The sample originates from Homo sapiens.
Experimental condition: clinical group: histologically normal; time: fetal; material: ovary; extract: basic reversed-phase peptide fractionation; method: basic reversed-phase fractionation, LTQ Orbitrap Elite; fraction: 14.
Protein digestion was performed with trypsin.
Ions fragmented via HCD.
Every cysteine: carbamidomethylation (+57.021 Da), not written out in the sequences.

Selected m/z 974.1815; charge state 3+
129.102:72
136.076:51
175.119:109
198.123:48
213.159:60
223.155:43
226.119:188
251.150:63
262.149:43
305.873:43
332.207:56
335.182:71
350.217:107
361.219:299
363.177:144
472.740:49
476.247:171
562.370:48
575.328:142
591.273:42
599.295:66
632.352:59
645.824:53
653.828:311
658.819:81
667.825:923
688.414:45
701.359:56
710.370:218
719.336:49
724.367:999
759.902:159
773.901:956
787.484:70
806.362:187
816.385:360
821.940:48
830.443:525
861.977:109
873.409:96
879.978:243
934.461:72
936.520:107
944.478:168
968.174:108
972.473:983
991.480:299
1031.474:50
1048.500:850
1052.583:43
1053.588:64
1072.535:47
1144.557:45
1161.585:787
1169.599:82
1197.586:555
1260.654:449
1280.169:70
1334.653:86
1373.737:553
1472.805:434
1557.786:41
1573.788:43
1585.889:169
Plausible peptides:
* SAGSRIEDGVPQHLVLVLGGKSQDDVSR picked at isotope +1 (90%)
Monoisotopic mass: 2918.5210 Da | Cleavages seen: 20 of 27 | Source protein: Collagen alpha-3(VI) chain (COL6A3, P12111) | Observed mass: 2919.523 Da (M+1 peak) | Stretches of unproven order: S1-E7, P11-Q12
Marked peaks:
y1	175.119
PQ-CO internal	198.123
LV internal	213.159
HL-CO internal	223.155
PQ internal	226.119
HL internal	251.150
y2	262.149
HLV internal	350.217
y3	361.219
PQH internal	363.177
y4	476.247
PQHLV internal	575.328
y5	591.273
b12^2+	599.295
b13-H2O^2+	658.819
b13^2+	667.825
PQHLVL internal	688.414
b7	701.359
y6	719.336
b14^2+	724.367
b15^2+	773.901
y7	806.362
b8	816.385
b16^2+	830.443
y16^2+	861.977
b9	873.409
b17^2+	879.978
y8	934.461
b18^2+	936.520
a10	944.478
precursor-NH3^3+	968.174
b10	972.473
y9	991.480
y10-NH3	1031.474
y10	1048.500
y20^2+	1052.583
y11-NH3	1144.557
y11	1161.585
b12	1197.586
y12	1260.654
b25^2+	1280.169
b13	1334.653
y13	1373.737
y14	1472.805
y15	1585.889